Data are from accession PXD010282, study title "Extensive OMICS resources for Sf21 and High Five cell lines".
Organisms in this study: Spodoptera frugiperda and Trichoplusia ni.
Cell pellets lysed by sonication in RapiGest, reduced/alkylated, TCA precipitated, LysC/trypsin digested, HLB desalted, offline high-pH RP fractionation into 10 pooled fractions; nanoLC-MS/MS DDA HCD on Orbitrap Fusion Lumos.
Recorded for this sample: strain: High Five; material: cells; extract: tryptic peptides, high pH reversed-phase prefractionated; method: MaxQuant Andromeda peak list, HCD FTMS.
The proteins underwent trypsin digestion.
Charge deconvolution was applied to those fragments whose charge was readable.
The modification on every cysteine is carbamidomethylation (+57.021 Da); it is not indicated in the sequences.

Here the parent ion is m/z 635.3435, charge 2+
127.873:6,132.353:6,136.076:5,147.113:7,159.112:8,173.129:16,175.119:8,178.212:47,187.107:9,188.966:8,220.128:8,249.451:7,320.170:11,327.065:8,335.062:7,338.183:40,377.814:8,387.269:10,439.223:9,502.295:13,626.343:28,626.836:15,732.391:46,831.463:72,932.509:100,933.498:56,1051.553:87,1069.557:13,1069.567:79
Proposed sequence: SIHTVTEDVLR
Confidence: 99%
Other possibilities: none
Modified residues: none
Calculated mass: 1268.6725 Da
Mass error: -0.0 ppm
Explained intensity: 73%
Bond coverage: 8 of 10
Source protein: Zinc finger protein 773-like isoform X2 (LOC113494983, A0A7E5VM03)
Protein positions: 503-513
Ions assigned: 932.509 is y8, 1051.553 is y9-H2O, 1069.567 is y9, 831.463 is y7, 732.391 is y6, 338.183 is b3, 626.343 is p-H2O^2, 173.129 is a2, 626.836 is p-NH3^2, 502.295 is y4, 320.170 is b6^2, 387.269 is y3, 439.223 is b4, 175.119 is y1